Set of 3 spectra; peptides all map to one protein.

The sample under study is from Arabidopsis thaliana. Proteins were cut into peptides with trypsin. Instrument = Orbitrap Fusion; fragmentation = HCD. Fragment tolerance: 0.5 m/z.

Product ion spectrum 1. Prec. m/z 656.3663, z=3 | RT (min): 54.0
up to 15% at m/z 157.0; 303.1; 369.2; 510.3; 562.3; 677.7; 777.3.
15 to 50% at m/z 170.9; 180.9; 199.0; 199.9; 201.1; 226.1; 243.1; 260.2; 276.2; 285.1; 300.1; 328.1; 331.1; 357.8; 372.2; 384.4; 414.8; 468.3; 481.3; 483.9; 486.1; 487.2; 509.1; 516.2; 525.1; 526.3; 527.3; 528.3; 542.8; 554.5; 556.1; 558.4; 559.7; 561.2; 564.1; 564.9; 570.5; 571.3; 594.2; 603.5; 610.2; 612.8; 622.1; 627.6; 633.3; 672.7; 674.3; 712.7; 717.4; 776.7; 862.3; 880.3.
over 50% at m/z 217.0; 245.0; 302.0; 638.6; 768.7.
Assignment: DEGLEAVNKDKPLGAVALK [99%]
Peak labels:
a(2) 217.0
y(2)-NH3 243.1
b(2) 245.0
y(2) 260.2
b(3) 302.0
y(3) 331.1
y(6) 558.4
y(11)^2+ 570.5
y(12)^2+ 627.6
y(14)^2+ 712.7

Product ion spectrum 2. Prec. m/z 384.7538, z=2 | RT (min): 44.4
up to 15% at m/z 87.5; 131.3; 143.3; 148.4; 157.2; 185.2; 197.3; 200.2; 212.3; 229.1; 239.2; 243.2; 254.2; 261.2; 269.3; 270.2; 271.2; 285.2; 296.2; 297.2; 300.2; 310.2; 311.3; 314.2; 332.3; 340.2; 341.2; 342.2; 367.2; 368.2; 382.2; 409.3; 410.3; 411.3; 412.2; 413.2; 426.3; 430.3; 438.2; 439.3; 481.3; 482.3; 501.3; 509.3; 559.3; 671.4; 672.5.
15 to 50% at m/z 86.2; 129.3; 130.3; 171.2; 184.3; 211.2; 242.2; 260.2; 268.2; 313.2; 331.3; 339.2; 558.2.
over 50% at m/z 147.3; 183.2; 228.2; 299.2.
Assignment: PLGAVALK [99%]
Peak labels:
immonium L/I 86.2
y(1) 147.3
a(2) 183.2
b(2) 211.2
y(2)-H2O 242.2
y(2) 260.2
b(3) 268.2
a(4) 311.3
y(3)-H2O 313.2
y(3) 331.3
b(4) 339.2
a(5) 410.3
y(4) 430.3
b(5) 438.2
b(5) isotope 439.3
a(6) 481.3
y(5) 501.3
b(6) 509.3
y(6) 558.2
y(7) 671.4

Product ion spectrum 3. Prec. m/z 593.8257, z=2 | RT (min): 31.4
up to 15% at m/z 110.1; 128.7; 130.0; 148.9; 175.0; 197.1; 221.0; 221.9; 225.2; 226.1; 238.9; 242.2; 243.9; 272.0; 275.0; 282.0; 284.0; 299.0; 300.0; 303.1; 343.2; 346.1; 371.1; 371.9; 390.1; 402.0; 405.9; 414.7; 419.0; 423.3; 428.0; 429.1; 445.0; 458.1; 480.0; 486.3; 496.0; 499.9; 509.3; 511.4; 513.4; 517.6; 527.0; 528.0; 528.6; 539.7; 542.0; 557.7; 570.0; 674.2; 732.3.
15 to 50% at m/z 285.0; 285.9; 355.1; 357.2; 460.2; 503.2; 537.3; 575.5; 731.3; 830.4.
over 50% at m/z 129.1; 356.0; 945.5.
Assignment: IKDVGVDNAGAK [99%]
Peak labels:
y(1)-H2O 129.1
b(2)-NH3 225.2
b(2) 242.2
y(4) 346.1
b(3) 357.2
y(5) 460.2
y(11)^2+ 537.3
y(8) 731.3
y(8) isotope 732.3
y(9) 830.4
y(10) 945.5

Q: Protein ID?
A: Maltose/maltodextrin-binding periplasmic protein (malE, P0AEX9, Escherichia coli).

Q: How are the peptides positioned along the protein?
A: IKDVGVDNAGAK (204-215), DEGLEAVNKDKPLGAVALK (313-331), PLGAVALK (324-331).

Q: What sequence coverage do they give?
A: The coverage comes to 31 of 396 residues, or 8%.